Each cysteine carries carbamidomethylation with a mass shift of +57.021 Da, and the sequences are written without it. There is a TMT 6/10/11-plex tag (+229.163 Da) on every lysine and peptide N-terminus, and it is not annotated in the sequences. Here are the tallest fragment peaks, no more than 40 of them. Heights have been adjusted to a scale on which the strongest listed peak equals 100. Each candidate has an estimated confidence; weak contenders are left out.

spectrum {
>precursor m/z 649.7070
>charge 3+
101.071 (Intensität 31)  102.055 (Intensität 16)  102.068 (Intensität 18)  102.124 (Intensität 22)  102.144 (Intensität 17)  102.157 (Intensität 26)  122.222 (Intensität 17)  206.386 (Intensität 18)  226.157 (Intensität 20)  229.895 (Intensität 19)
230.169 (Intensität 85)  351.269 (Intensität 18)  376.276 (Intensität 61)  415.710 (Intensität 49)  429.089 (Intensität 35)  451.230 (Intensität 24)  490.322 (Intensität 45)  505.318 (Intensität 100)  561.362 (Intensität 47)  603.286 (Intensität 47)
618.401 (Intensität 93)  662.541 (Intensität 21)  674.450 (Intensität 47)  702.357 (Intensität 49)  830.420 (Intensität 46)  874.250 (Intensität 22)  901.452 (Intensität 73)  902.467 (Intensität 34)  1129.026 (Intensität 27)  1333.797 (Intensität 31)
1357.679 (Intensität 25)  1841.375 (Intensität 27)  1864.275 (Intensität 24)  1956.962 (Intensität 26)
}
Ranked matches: {"EDEVQAITTLIEK": 0.99}
Modified residues: only the fixed ones
Calculated monoisotopic mass: 1946.0978 Da
Share of listed intensity explained: 48%
Cleavages seen: 7 of 12
Taxon: Rattus norvegicus
Measured neutral mass: 1946.099 Da
Fragment matches:
y2: 505.318
y3: 618.401
intact tag: 230.169
b6: 901.452
y1: 376.276
b4: 702.357
b3: 603.286
b5: 830.420
Imm-Q: 101.071
Imm-E: 102.055

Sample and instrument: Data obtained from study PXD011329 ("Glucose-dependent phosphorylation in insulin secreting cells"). Sample from Rattus norvegicus. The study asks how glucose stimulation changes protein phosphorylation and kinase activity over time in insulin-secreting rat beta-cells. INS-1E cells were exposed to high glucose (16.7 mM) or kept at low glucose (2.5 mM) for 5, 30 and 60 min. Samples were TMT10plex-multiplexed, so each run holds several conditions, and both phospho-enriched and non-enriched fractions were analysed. Conditions of this sample: strain: INS-1E; material: cell lysate; medium: Krebs-Ringer bicarbonate HEPES buffer; multiplexed conditions: high glucose 16.7 mM and low glucose 2.5 mM at 5, 30 and 60 min. Protease used: trypsin. What were the spectra measured on? LTQ Orbitrap Elite.